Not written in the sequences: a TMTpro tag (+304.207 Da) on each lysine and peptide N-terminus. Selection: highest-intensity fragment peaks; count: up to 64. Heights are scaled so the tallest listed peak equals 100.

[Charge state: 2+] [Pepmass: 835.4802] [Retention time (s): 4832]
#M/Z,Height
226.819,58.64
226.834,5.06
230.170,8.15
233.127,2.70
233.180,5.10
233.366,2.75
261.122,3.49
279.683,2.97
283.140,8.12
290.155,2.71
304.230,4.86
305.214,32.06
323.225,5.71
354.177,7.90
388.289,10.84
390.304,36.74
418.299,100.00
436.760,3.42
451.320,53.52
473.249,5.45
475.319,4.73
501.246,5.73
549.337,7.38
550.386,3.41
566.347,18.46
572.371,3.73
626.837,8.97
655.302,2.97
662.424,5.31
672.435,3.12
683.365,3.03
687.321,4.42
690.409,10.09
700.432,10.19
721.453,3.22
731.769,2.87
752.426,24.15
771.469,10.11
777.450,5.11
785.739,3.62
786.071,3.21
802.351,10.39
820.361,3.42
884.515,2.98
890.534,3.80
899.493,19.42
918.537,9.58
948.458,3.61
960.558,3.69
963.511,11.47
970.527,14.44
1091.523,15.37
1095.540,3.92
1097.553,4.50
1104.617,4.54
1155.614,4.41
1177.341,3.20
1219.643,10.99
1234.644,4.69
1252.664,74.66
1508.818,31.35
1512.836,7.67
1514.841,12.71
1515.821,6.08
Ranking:
1. LPGQAFWDK - 99%
Mods: only the fixed ones | Formula: C67[13C]14H122N14[15N]4O19 | Calculated monoisotopic mass: 1668.9485 Da | Share of listed intensity explained: 61% | Backbone bonds with an ion: 8 of 8 | Measured neutral mass: 1668.946 Da
What each peak is:
  418.299 b(1)
  1252.664 y(8)
  451.320 y(1)
  390.304 a(1)
  305.214 cleaved tag
  752.426 y(3)
  899.493 y(4)
  566.347 y(2)
  970.527 y(5)
  1219.643 b(8)
  700.432 b(4)
  771.469 b(5)
  918.537 b(6)
  626.837 y(8)(2+)
  283.140 int(PGQ)
  354.177 int(PGQA)
  501.246 int(PGQAF)
  1234.644 y(8)-18
  1104.617 b(7)
  687.321 int(PGQAFW)
  1155.614 y(7)
  572.371 b(3)
  672.435 a(4)

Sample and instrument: Cleavage enzyme: trypsin. The data come from Orbitrap Fusion Lumos.